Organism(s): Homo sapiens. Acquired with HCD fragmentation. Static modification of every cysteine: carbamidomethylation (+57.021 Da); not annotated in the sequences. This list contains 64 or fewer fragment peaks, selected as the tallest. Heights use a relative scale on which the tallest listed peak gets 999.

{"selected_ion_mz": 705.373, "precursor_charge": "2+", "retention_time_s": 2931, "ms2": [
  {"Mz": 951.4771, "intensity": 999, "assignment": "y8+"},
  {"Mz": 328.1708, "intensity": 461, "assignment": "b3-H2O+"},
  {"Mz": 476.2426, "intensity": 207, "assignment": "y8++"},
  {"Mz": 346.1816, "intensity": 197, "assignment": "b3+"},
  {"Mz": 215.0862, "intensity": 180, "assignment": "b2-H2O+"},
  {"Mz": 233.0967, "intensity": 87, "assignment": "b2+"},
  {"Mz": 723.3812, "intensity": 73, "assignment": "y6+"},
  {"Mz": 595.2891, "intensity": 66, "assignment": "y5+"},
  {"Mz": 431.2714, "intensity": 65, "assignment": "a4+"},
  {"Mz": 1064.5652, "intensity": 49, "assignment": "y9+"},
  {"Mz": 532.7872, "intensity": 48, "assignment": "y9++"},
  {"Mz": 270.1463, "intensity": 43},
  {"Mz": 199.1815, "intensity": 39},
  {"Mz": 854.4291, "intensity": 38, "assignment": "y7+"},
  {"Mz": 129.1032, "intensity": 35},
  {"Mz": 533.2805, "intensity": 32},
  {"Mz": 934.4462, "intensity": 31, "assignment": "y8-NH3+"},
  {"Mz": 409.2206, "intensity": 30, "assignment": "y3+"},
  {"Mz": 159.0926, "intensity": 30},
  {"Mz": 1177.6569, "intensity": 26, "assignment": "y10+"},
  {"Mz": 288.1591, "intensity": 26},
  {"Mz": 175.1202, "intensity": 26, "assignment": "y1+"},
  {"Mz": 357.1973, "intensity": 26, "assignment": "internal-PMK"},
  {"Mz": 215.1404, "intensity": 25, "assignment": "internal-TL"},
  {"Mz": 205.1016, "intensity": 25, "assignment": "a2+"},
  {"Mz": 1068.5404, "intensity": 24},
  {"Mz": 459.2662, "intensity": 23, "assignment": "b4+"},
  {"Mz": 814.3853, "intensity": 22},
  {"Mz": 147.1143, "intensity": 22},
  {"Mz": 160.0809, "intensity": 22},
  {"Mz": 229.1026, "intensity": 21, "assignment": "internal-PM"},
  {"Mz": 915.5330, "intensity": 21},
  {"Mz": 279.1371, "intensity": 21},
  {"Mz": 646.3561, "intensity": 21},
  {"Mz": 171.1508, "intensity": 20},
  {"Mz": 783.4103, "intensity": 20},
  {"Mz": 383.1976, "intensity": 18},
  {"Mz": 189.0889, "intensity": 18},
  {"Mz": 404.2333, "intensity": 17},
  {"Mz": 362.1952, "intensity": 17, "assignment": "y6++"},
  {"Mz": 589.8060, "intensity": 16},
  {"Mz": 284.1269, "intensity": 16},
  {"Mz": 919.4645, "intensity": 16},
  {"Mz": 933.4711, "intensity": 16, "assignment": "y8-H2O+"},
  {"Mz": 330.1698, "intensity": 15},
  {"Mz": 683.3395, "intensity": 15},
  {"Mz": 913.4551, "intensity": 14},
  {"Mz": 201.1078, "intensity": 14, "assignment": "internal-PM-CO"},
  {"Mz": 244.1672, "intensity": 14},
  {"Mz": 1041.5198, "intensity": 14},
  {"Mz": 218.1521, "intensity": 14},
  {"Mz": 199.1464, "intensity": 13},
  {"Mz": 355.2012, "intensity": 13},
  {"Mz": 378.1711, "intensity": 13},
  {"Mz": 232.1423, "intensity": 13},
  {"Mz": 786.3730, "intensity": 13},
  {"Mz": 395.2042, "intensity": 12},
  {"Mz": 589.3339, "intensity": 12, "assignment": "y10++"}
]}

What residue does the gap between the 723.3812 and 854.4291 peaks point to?
Here the gap is 131.0479, a match for methionine (M) with its residue mass of 131.0405.

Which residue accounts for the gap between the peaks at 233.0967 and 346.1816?
Subtraction gives 113.0849, which matches the residue mass of leucine or isoleucine (L/I) (113.0841).

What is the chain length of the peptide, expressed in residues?
It has 12 residues.

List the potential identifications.
MTLIPMKGEFSR
Confidence: confident, 99%

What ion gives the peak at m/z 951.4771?
m/z 951.4771 = y8+; the last 8 residues (PMKGEFSR), charge 1+.

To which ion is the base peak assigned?
The signal at m/z 951.4771 corresponds to y8+, namely the last 8 residues (PMKGEFSR), charge 1+.

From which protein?
Chondroitin sulfate synthase 3 (CHSY3, Q70JA7), residues 686 to 697.